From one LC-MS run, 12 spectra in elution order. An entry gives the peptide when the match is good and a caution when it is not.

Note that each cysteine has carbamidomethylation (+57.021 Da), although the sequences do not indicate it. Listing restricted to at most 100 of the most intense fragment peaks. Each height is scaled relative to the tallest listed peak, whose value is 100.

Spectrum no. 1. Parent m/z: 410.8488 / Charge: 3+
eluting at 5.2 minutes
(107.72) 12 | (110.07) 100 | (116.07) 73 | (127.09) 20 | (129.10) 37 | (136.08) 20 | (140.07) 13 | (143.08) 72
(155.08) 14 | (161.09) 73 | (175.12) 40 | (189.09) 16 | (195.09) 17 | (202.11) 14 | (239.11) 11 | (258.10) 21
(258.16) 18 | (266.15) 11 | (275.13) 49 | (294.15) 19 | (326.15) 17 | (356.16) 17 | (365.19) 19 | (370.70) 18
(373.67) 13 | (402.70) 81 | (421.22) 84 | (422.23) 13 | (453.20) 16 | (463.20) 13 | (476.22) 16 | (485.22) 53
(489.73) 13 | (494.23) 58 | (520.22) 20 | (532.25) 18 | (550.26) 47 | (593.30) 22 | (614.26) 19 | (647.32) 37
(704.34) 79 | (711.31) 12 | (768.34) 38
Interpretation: STHHGPEYM[Oxidation]R 99%
Peak assignments: 110.07 (imm H) | 421.22 (y3-CH4SO) | 704.34 (y6-CH4SO) | 161.09 (a2) | 485.22 (y3) | 550.26 (y4-CH4SO) | 175.12 (y1) | 768.34 (y6) | 647.32 (y5-CH4SO) | 136.08 (imm Y) | 520.22 (b5) | 614.26 (y4) | 258.16 (y2-CH4SO) | 326.15 (b3) | 356.16 (y5^2) | 189.09 (b2) | 453.20 (y7^2) | 373.67 (b7^2) | 463.20 (b4) | 711.31 (y5)

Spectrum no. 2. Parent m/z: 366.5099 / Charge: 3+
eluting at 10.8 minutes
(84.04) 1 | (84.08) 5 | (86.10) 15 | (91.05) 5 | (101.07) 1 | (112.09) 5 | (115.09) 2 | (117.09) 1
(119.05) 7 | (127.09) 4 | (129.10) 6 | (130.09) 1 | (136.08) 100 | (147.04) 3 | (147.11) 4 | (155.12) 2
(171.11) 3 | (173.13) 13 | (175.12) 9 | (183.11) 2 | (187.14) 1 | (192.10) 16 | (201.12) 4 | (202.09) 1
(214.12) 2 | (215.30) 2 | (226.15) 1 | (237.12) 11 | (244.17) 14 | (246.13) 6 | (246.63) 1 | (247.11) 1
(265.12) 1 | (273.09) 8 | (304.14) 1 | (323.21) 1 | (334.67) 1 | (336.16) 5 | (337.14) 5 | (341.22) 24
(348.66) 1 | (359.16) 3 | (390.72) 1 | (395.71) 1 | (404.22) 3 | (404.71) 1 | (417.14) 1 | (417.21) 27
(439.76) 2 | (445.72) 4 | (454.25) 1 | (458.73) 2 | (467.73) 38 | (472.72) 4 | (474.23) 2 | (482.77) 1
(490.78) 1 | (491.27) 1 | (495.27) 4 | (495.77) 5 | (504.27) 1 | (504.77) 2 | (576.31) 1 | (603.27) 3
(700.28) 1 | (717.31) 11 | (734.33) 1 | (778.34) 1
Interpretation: YTVNQ[Deamidated]CRR 95%
Peak assignments: 136.08 (imm Y) | 467.73 (y7^2) | 417.21 (y6^2) | 173.13 (int TV-CO) | 717.31 (y5-NH3) | 237.12 (a2) | 175.12 (y1) | 246.13 (y3^2) | 112.09 (imm R-NH3) | 201.12 (int TV) | 603.27 (y4-NH3) | 183.11 (int TV-H2O) | 474.23 (y3-NH3) | 458.73 (y7-H2O^2) | 214.12 (int VN) | 265.12 (b2) | 247.11 (b2-H2O)

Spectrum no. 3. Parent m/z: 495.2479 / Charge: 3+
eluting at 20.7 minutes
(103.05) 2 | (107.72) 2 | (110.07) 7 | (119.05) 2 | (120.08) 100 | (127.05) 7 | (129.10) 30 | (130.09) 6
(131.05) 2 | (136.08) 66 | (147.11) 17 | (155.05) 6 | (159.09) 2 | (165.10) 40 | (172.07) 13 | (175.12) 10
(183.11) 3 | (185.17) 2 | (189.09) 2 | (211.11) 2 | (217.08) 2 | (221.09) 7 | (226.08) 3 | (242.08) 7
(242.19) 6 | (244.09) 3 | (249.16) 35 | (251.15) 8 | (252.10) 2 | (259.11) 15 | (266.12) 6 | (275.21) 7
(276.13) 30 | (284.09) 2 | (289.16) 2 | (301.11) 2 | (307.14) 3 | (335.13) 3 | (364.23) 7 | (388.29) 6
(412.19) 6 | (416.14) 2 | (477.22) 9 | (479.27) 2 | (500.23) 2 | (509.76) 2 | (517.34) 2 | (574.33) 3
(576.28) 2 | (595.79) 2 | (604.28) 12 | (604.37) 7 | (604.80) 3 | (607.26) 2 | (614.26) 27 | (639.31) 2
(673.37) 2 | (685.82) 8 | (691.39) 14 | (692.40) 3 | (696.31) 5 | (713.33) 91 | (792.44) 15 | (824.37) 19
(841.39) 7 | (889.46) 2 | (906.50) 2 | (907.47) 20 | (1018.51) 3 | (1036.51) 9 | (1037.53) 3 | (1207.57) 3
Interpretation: IYGNQ[Deamidated]DTSSQ[Deamidated]LKK 95%; or IYGN[Deamidated]QDTSSQ[Deamidated]LKK 5%
These differ only in where the modification sits.
Peak assignments (first sequence): 136.08 (imm Y) | 249.16 (a2) | 129.10 (y1-H2O) | 907.47 (y8) | 147.11 (y1) | 792.44 (y7) | 691.39 (y6) | 1036.51 (y9) | 685.82 (y12^2) | 275.21 (y2) | 130.09 (y1-NH3) | 388.29 (y3) | 335.13 (int YGN) | 1018.51 (y9-H2O) | 1207.57 (y11) | 889.46 (y8-H2O) | 301.11 (int GNQ[Deamidated]) | 517.34 (y4) | 416.14 (int GNQ[Deamidated]D) | 509.76 (y9-H2O^2)

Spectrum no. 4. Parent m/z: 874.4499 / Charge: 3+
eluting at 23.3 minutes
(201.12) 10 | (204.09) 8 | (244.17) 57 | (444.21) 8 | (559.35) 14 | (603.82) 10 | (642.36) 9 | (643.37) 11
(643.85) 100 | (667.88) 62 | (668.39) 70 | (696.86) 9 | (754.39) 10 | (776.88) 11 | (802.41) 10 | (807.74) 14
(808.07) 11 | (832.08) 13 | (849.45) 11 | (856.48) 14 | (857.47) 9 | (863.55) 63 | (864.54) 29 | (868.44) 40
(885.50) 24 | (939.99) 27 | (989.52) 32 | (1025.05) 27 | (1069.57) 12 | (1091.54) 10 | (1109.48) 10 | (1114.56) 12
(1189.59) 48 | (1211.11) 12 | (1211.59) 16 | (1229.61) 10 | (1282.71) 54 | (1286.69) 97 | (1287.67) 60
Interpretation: SLNEEAVKKDN[Deamidated]SVHWERPQ[Deamidated]KPK 85%; or none of these 15%
Peak assignments: 1287.67 (y10-H2O) | 244.17 (y2) | 1189.59 (b20^2) | 868.44 (precursor-H2O^3) | 989.52 (y16^2) | 939.99 (y15^2) | 1025.05 (y17^2) | 1211.59 (b11-H2O) | 807.74 (y20^3) | 1114.56 (b10) | 1069.57 (y8) | 1211.11 (y20^2) | 776.88 (b14^2) | 1229.61 (b11) | 603.82 (y9^2) | 754.39 (y12^2) | 201.12 (b2) | 696.86 (y11^2) | 444.21 (b4)

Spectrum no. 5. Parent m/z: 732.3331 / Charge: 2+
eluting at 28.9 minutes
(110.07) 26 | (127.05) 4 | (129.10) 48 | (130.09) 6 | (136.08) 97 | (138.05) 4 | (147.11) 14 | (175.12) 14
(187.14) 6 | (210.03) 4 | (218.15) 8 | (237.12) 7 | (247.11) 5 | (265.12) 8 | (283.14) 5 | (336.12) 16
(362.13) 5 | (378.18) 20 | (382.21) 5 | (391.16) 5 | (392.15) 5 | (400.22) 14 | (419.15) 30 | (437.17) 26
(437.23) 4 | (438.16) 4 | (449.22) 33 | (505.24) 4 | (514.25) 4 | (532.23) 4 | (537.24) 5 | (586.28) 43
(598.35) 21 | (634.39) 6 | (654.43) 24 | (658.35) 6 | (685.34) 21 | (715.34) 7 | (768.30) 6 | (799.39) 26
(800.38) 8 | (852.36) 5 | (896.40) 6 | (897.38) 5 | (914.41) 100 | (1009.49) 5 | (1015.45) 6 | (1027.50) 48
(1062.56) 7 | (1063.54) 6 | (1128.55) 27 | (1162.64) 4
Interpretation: GDYTLN[Deamidated]NVHACAK 80%; or GDYTLNN[Deamidated]VHACAK 20%
These differ only in where the modification sits.
Peak assignments (first sequence): 914.41 (y8) | 136.08 (imm Y) | 129.10 (y1-H2O) | 1027.50 (y9) | 586.28 (y5) | 449.22 (y4) | 419.15 (b4-H2O) | 1128.55 (y10) | 799.39 (y7) | 110.07 (imm H) | 437.17 (b4) | 685.34 (y6) | 378.18 (y3) | 336.12 (b3) | 147.11 (y1) | 265.12 (int YT) | 218.15 (y2) | 237.12 (int YT-CO) | 1015.45 (b9) | 130.09 (y1-NH3) | 247.11 (int YT-H2O) | 897.38 (y8-NH3) | 532.23 (b5-H2O) | 514.25 (y9^2)

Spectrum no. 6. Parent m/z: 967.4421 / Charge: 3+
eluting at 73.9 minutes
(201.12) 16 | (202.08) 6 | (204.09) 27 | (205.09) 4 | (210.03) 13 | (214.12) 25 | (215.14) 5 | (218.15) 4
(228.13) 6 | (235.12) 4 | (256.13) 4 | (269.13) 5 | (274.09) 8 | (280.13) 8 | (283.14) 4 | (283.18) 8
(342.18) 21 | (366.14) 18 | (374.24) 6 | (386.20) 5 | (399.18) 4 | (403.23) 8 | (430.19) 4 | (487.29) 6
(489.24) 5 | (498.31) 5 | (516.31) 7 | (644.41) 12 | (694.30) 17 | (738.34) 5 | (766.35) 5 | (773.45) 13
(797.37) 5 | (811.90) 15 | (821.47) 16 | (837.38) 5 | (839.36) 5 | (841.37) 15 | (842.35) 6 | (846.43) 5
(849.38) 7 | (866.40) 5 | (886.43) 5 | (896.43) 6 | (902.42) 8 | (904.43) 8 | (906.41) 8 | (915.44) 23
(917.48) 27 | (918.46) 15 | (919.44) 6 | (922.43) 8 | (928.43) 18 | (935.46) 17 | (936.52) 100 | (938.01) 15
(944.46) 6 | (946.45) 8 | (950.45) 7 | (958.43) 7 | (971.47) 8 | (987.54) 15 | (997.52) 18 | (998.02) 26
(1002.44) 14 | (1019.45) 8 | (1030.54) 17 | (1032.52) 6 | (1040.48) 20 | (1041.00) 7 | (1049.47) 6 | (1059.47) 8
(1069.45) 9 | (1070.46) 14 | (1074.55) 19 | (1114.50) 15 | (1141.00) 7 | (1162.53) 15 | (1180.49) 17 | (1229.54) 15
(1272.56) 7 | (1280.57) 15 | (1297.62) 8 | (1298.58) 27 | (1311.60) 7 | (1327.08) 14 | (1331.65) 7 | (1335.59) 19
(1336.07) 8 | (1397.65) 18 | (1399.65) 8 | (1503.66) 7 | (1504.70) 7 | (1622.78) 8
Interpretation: NVQFNYPHTSVTDVTQNNFHNYFGG 99%
Peak assignments: 1298.58 (y11) | 214.12 (b2) | 342.18 (b3) | 1335.59 (y23-NH3^2) | 1397.65 (y12) | 1180.49 (y10-NH3) | 694.30 (y6) | 841.37 (y7) | 1229.54 (b21^2) | 1069.45 (y9) | 280.13 (y3) | 1019.45 (y18^2) | 1059.47 (y19-NH3^2) | 1503.66 (b13) | 1141.00 (y20-NH3^2) | 489.24 (b4) | 766.35 (b6) | 399.18 (int NFH)

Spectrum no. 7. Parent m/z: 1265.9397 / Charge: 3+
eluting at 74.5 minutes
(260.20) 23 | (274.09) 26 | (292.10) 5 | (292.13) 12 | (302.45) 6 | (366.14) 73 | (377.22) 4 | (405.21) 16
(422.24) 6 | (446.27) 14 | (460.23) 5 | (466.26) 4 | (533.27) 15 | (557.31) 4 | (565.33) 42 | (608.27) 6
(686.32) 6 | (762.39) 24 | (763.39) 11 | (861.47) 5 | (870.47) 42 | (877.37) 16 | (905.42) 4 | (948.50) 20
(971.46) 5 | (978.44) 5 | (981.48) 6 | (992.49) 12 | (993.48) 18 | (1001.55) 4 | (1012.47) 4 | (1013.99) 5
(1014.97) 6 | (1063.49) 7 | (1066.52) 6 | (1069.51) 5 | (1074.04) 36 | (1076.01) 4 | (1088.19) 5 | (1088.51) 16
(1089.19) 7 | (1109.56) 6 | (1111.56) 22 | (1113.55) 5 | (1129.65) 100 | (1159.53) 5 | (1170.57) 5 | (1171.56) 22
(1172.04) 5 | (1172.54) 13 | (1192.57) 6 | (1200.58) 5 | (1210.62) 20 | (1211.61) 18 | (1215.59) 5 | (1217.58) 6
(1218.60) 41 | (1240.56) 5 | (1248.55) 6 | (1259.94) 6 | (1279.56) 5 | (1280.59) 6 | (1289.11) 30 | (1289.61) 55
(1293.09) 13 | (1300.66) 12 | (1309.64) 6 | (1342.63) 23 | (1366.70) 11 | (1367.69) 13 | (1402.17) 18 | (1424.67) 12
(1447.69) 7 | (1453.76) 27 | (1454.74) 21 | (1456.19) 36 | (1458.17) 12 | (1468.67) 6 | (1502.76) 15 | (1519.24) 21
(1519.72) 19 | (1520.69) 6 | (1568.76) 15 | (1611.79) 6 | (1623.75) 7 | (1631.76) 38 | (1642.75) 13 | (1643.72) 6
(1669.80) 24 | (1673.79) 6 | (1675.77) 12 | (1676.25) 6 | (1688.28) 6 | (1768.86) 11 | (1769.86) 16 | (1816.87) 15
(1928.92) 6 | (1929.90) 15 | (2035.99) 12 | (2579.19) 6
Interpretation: AAVYQPQPHPQ[Deamidated]PPPYGHCVTDSGVVYSVGMQWLK via the M+1 peak 90%
Peak assignments: 1289.61 (y23^2 isotope) | 1218.60 (b11) | 1631.76 (y29^2) | 1289.11 (y23^2) | 1453.76 (y13) | 762.39 (y6) | 1669.80 (y15) | 260.20 (y2) | 1342.63 (b25^2) | 1111.56 (y9) | 1171.56 (b21^2) | 1519.24 (y27^2) | 948.50 (y8) | 1210.62 (y10) | 1402.17 (y25^2) | 1769.86 (y16 isotope) | 405.21 (b4) | 533.27 (b5) | 1568.76 (y14) | 446.27 (y3) | 1293.09 (b24^2) | 1367.69 (y12 isotope) | 992.49 (b9) | 1768.86 (y16) | 1366.70 (y12) | 1063.49 (b19^2) | 1928.92 (y17) | 1280.59 (y23-NH3^2) | 686.32 (int PQPHPQ[Deamidated]) | 1259.94 (precursor-NH3^3) | 1200.58 (b11-H2O) | 460.23 (int PQPH) | 861.47 (y7) | 557.31 (y4-NH3) | 377.22 (a4)

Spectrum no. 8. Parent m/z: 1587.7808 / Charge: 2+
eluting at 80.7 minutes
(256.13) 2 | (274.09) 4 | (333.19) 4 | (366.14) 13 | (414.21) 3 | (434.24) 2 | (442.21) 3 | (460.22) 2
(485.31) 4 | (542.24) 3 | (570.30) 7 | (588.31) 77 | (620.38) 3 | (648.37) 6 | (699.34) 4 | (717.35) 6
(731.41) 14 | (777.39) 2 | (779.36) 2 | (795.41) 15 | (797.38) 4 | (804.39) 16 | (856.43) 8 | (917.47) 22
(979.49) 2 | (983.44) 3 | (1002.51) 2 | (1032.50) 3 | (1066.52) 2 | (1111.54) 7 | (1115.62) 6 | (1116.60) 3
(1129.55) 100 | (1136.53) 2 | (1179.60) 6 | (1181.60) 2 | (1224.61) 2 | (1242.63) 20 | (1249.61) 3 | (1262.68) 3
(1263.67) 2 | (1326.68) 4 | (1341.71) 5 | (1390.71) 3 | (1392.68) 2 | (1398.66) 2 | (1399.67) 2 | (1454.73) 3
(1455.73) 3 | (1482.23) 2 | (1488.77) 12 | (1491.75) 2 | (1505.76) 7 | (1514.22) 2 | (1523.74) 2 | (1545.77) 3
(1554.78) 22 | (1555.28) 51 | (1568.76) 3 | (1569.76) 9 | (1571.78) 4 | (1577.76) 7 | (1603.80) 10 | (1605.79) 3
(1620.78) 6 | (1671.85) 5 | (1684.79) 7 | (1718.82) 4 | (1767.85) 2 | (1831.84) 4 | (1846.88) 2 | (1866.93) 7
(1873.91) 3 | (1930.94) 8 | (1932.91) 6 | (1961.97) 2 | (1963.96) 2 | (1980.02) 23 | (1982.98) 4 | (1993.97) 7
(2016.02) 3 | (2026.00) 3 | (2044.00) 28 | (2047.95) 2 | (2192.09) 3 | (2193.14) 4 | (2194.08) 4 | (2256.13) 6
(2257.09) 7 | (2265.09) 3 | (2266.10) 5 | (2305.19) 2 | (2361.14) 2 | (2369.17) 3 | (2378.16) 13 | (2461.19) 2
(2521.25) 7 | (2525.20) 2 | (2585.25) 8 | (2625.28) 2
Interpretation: KKEVYM[Oxidation]PSSIFQDDFVIPDISEPGTWK via the M+2 peak 99%
Peak assignments: 1129.55 (y10) | 588.31 (y5) | 1555.28 (precursor-CH4SO^2 isotope) | 2044.00 (b17) | 1980.02 (b17-CH4SO) | 917.47 (y8) | 1554.78 (precursor-CH4SO^2) | 1242.63 (y11) | 804.39 (y7) | 795.41 (b6) | 731.41 (b6-CH4SO) | 2378.16 (y21) | 1488.77 (y13) | 1603.80 (y14) | 1569.76 (b13) | 2585.25 (b22) | 1866.93 (b16-CH4SO) | 1684.79 (b14) | 1993.97 (y17) | 1505.76 (b13-CH4SO) | 2521.25 (b22-CH4SO) | 1111.54 (y10-H2O) | 570.30 (y5-H2O) | 648.37 (b5) | 1115.62 (b10-CH4SO) | 1179.60 (b10) | 1620.78 (b14-CH4SO) | 717.35 (y6) | 1341.71 (y12) | 2194.08 (y19) | 485.31 (b4) | 1718.82 (y15) | 333.19 (y2) | 1831.84 (b15) | 1326.68 (b11) | 699.34 (y6-H2O) | 2192.09 (b19-CH4SO) | 1032.50 (y9) | 1455.73 (b12 isotope) | 2026.00 (b17-H2O) | 442.21 (int PGTW) | 1454.73 (b12) | 620.38 (a5) | 542.24 (int PDISE) | 1262.68 (b11-CH4SO) | 2016.02 (a17) | 2369.17 (b20) | 1767.85 (b15-CH4SO) | 1846.88 (y16) | 777.39 (b6-H2O) | 979.49 (b8) | 1514.22 (y26-NH3^2) | 2361.14 (y21-NH3) | 1066.52 (b9) | 2525.20 (y22) | 1224.61 (y11-H2O) | 434.24 (y3) | 2461.19 (y22-CH4SO) | 256.13 (int PGT)

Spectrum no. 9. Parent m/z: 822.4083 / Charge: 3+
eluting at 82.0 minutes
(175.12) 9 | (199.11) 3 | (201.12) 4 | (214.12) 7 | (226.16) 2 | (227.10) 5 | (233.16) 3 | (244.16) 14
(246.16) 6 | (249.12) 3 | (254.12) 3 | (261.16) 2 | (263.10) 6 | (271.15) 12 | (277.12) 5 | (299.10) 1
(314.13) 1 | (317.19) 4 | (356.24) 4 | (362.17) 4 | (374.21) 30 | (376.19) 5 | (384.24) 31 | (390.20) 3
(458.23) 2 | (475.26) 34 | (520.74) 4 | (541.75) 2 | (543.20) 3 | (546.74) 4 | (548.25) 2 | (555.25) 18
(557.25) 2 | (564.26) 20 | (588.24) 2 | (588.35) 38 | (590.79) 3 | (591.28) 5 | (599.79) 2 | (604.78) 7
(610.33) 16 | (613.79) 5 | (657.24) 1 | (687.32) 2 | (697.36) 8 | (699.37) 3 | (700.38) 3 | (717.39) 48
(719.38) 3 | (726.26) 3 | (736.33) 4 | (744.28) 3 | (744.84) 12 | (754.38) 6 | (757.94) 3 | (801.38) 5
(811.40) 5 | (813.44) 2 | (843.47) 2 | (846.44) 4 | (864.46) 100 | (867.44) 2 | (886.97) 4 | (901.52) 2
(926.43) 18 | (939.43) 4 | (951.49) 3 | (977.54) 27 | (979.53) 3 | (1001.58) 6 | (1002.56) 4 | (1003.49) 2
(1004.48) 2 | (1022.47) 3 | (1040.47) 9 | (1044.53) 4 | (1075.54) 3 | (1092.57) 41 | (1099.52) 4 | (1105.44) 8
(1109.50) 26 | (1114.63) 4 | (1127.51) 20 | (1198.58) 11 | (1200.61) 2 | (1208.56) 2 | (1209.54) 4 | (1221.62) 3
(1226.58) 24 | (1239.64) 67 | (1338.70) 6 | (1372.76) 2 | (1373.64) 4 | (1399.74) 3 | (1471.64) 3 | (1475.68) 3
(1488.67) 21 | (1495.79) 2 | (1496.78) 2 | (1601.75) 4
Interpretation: NRIPESGGDNSVFDIFELTGAAR 99%
Peak assignments: 864.46 (y8) | 1239.64 (y11) | 717.39 (y7) | 1092.57 (y10) | 588.35 (y6) | 475.26 (y5) | 384.24 (b3) | 374.21 (y4) | 977.54 (y9) | 1109.50 (b11-H2O) | 1226.58 (b12) | 1488.67 (b14) | 1127.51 (b11) | 564.26 (b11^2) | 926.43 (b9) | 555.25 (b11-H2O^2) | 610.33 (b5) | 744.84 (b14^2) | 271.15 (b2) | 1198.58 (a12) | 175.12 (y1) | 1040.47 (b10) | 697.36 (b6) | 604.78 (b12-H2O^2) | 1338.70 (y12) | 263.10 (int FD) | 246.16 (y2) | 754.38 (b7) | 801.38 (b15^2) | 227.10 (int PE) | 277.12 (int FE) | 613.79 (b12^2) | 376.19 (int FDI) | 811.40 (b8) | 1601.75 (b15) | 1209.54 (b12-NH3) | 1373.64 (b13) | 939.43 (b17^2) | 362.17 (int VFD) | 736.33 (b14-NH3^2) | 1099.52 (a11) | 317.19 (y3) | 520.74 (b10^2) | 846.44 (y8-H2O) | 356.24 (a3) | 1221.62 (y11-H2O) | 233.16 (int IF-CO) | 1022.47 (b10-H2O) | 543.20 (int PESGGD) | 1075.54 (y10-NH3) | 254.12 (b2-NH3) | 1471.64 (b14-NH3) | 199.11 (int PE-CO) | 390.20 (int IFE) | 249.12 (int FE-CO) | 261.16 (int IF) | 1208.56 (b12-H2O) | 687.32 (b13^2) | 314.13 (int PES)

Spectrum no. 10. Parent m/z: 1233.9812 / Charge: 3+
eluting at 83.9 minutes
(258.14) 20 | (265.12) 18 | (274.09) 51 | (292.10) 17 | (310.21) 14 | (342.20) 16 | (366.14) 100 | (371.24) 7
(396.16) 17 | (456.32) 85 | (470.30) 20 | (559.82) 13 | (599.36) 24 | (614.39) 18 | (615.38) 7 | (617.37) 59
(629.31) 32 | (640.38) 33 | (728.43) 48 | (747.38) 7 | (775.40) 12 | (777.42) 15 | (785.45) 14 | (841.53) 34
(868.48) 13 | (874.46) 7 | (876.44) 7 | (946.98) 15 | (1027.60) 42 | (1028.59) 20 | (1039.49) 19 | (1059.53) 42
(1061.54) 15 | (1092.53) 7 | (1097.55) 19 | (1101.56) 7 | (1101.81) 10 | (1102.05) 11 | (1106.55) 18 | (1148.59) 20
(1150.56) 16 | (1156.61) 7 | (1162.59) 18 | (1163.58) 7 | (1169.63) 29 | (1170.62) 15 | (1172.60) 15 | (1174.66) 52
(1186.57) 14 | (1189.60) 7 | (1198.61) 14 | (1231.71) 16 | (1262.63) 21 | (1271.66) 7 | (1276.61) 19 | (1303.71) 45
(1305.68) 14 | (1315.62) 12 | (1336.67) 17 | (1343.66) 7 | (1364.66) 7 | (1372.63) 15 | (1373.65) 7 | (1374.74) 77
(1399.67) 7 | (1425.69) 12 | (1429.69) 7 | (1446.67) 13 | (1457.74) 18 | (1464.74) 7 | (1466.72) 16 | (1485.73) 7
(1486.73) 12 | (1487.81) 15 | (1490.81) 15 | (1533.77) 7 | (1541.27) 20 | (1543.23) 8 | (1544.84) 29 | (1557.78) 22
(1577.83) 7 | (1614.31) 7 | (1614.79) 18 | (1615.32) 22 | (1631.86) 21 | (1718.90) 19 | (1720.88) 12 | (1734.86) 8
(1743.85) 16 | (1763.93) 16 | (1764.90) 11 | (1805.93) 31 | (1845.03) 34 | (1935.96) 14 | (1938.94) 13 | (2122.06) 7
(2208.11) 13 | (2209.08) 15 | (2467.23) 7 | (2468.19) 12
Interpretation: VIEKFPAPVHICVSWESSSGIAEFWINGTPLVK via the M+2 peak 99%
Peak assignments: 456.32 (y4) | 1374.74 (y12) | 617.37 (b5) | 1174.66 (y10) | 728.43 (y7) | 1303.71 (y11) | 1027.60 (y9) | 841.53 (y8) | 1805.93 (y17) | 1544.84 (y14) | 599.36 (b5-H2O) | 1262.63 (b23^2) | 1631.86 (y15) | 1541.27 (y28^2) | 470.30 (b4) | 258.14 (int EK) | 1718.90 (y16) | 1097.55 (b20-NH3^2) | 614.39 (y6) | 1162.59 (b21^2) | 1614.79 (y29^2) | 1763.93 (b15) | 1231.71 (b11) | 342.20 (b3) | 1490.81 (b13) | 1487.81 (y13) | 946.98 (b16^2) | 310.21 (int PLV) | 785.45 (b7) | 559.82 (b10^2) | 2208.11 (y20) | 1734.86 (y31-NH3^2) | 2467.23 (y22) | 1485.73 (b26^2) | 1577.83 (b14) | 1533.77 (b27-H2O^2) | 1189.60 (b22-NH3^2)

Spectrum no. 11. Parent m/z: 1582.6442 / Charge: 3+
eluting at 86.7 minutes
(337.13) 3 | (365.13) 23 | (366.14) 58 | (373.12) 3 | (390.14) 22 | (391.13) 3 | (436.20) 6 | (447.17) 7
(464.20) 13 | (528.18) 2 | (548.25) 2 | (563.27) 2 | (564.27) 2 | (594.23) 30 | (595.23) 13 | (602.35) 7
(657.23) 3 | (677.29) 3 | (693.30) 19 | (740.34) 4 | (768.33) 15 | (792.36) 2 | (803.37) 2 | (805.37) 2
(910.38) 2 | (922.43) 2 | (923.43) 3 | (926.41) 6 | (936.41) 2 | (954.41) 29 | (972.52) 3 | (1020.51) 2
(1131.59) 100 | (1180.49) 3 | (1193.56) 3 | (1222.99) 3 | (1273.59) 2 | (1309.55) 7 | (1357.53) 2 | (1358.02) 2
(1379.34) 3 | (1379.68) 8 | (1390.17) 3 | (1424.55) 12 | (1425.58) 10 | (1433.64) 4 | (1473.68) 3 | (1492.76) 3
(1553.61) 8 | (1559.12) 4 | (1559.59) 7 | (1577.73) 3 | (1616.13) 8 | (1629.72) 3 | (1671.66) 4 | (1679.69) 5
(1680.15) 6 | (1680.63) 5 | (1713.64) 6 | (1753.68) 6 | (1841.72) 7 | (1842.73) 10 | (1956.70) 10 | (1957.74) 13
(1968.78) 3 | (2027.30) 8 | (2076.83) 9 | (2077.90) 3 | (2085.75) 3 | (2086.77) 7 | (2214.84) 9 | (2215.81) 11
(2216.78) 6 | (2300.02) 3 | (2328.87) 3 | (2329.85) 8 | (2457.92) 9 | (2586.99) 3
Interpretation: DTWVEHWPEEDECQ[Deamidated]DEENQKQCQ[Deamidated]DLGAFTESMVVFGCPN 35%; or DTWVEHWPEEDECQDEEN[Deamidated]QKQCQ[Deamidated]DLGAFTESMVVFGCPN 20%; or DTWVEHWPEEDECQDEENQ[Deamidated]KQCQ[Deamidated]DLGAFTESMVVFGCPN 15%; or DTWVEHWPEEDECQ[Deamidated]DEENQKQ[Deamidated]CQDLGAFTESMVVFGCPN 10%; or none of these 20%
These differ only in where the modification sits.
Peak assignments (first sequence): 594.23 (y5) | 954.41 (b7) | 365.13 (int FGC) | 390.14 (y3) | 693.30 (y6) | 768.33 (b6) | 464.20 (int VFGC) | 1957.74 (b15) | 1424.55 (b11) | 2215.81 (b17) | 1842.73 (b14) | 2457.92 (b19) | 2076.83 (b34^2) | 1616.13 (b25^2) | 1553.61 (b12) | 2027.30 (b33^2) | 2329.85 (b18) | 2086.77 (b16) | 447.17 (y4) | 1559.59 (b24^2) | 1309.55 (b10) | 1753.68 (b28^2) | 1680.15 (b27^2) | 1713.64 (b13) | 926.41 (a7) | 1671.66 (b27-NH3^2) | 740.34 (a6) | 1968.78 (b32-H2O^2) | 923.43 (y8) | 1180.49 (b9) | 373.12 (y3-NH3) | 936.41 (b7-H2O) | 1357.53 (b21^2) | 792.36 (y7)

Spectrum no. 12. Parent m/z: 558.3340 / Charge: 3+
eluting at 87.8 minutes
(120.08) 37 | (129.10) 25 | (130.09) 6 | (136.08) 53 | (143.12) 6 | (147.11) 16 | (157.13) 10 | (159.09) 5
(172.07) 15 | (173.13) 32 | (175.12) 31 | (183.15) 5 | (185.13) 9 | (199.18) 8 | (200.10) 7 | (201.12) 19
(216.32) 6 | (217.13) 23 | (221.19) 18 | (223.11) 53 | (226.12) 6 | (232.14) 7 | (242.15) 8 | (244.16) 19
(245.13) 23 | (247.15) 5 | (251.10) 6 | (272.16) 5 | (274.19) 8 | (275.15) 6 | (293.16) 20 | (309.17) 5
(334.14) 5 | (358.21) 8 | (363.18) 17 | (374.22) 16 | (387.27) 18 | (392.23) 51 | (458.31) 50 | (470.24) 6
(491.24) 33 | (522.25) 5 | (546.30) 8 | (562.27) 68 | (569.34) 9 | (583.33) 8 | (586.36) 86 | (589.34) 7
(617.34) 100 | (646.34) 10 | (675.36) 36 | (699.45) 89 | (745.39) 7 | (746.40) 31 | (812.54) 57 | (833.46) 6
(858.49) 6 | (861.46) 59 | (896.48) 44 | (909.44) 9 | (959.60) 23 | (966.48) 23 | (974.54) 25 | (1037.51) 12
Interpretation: [Acetyl]-HLVPGAPFLLQALVR 65%; or none of these 35%
Peak assignments: 617.34 (b6) | 699.45 (y6) | 586.36 (y5) | 861.46 (b8) | 812.54 (y7) | 392.23 (b3) | 458.31 (y4) | 120.08 (imm F) | 175.12 (y1) | 974.54 (b9) | 217.13 (int PF-CO) | 959.60 (y8) | 245.13 (int PF) | 293.16 (b2) | 387.27 (y3) | 374.22 (b3-H2O) | 157.13 (int AL-CO) | 569.34 (y5-NH3) | 185.13 (int AL) | 274.19 (y2) | 358.21 (int PFL) | 242.15 (int LQ) | 546.30 (b5) | 200.10 (int QA) | 589.34 (a6) | 275.15 (b2-H2O) | 226.12 (int PGA) | 833.46 (a8) | 470.24 (int PGAPF) | 309.17 (b6^2)

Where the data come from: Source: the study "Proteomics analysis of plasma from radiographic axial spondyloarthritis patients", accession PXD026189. Material from Homo sapiens was analysed. Sample details: material: depleted plasma; treatment: adalimumab; clinical group: axial spondyloarthritis, non-responder. Enzyme used for proteolysis: trypsin. Acquisition instrument: Q Exactive HF.